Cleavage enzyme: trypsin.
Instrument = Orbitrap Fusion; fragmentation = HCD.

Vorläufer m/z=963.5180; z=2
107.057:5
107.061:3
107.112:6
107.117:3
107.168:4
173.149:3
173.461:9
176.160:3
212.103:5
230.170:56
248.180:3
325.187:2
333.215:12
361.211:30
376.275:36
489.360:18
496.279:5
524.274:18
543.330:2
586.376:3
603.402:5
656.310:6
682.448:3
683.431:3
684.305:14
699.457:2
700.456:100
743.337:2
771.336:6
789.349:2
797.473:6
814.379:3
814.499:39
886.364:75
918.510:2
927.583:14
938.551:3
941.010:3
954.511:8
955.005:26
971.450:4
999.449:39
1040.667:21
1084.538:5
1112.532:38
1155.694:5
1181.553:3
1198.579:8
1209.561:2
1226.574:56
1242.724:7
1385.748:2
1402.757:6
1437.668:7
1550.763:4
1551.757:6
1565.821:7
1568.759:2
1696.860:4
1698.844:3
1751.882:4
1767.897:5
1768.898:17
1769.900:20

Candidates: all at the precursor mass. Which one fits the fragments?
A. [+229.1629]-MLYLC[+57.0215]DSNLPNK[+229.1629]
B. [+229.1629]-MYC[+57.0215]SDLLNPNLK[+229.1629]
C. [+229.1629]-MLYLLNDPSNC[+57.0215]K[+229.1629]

Best fit: B

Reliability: secure
Peak annotations:
700.456,y4
886.364,b5
230.170,cleaved tag
1226.574,b8
814.499,y5
999.449,b6
1112.532,b7
376.275,y1
361.211,b1
955.005,parent-17^2
1040.667,y7
524.274,b2
489.360,y2
927.583,y6
684.305,b3
333.215,a1
1198.579,a8
954.511,parent-18^2
1565.821,y11
1437.668,b10
1242.724,y9
1402.757,y10
656.310,a3
771.336,b4
797.473,y5-17
1551.757,b11 13C
496.279,a2
603.402,y3
212.103,internal NP
1084.538,a7
1155.694,y8
1550.763,b11
971.450,a6
683.431,y4-17
682.448,y4-18
586.376,y3-17
743.337,a4
325.187,internal LNP